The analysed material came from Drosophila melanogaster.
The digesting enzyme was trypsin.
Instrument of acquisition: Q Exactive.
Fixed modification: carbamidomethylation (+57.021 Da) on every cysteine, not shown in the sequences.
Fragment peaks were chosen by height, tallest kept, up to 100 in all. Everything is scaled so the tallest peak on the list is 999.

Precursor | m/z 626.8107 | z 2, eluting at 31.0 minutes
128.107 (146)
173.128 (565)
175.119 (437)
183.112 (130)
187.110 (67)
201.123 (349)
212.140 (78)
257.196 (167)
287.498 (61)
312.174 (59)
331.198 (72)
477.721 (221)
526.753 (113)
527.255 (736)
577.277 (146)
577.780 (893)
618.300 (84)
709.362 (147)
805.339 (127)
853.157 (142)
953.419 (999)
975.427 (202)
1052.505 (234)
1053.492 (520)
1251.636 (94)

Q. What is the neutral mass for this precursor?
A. It comes to 1251.607 Da, via (m/z − 1.00728) × 2.

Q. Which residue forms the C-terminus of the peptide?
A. Arginine, written R.

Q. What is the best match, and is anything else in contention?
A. VTVDENKYER
Match confidence: very high

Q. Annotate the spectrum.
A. {"175.119": "y1", "709.362": "y5", "1052.505": "y8", "526.753": "y8++", "577.277": "y9++", "201.123": "b2", "183.112": "b2-H2O", "173.128": "a2", "618.300": "prec-NH3++"}